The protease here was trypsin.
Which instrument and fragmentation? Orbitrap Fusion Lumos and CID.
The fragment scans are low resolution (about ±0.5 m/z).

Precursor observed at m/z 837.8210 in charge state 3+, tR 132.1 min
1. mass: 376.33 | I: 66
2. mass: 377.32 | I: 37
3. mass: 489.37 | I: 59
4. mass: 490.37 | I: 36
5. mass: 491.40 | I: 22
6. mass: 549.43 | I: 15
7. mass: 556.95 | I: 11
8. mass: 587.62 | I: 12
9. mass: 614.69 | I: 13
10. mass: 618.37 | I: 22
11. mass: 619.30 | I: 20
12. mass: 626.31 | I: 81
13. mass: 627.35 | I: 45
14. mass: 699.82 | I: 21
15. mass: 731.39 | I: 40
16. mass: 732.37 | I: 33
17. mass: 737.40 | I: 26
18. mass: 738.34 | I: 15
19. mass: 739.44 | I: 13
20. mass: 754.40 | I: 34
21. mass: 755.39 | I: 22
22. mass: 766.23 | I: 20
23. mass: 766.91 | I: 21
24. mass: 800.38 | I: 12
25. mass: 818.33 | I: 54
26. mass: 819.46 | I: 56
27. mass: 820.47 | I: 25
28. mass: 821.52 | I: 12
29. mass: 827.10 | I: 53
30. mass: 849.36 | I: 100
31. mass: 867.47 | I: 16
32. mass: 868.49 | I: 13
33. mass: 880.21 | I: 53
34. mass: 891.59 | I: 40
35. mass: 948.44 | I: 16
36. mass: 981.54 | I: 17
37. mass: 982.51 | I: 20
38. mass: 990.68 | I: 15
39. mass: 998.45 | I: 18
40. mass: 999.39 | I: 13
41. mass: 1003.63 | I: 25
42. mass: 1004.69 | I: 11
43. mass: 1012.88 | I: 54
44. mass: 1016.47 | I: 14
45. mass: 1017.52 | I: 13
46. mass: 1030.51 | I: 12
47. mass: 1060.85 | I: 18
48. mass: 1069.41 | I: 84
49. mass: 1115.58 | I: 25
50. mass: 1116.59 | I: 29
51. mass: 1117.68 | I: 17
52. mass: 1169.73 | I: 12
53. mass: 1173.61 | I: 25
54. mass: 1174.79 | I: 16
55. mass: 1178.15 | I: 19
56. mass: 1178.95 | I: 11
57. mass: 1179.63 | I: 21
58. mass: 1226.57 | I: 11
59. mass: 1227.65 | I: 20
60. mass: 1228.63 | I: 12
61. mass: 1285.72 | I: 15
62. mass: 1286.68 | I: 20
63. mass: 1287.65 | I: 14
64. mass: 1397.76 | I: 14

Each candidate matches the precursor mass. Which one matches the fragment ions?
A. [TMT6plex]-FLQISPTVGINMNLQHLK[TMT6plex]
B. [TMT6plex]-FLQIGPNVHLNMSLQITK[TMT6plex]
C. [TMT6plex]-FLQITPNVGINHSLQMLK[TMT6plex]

It's A: [TMT6plex]-FLQISPTVGINMNLQHLK[TMT6plex]. The counts of b and y ions that match are 17 for A, 7 for B and 7 for C.

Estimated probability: 99%
Matched peaks: 376.33 -> y1, 489.37 -> y2, 556.95 -> y7(2+), 618.37 -> b3, 626.31 -> y3, 731.39 -> b4, 737.40 -> y4-NH3, 738.34 -> y4-NH3 M+1, 754.40 -> y4, 766.23 -> b12(2+), 800.38 -> b5-H2O, 818.33 -> b5, 867.47 -> y5, 981.54 -> y6, 998.45 -> b7-H2O, 999.39 -> b7-H2O M+1, 1016.47 -> b7, 1115.58 -> b8, 1226.57 -> y8, 1285.72 -> b10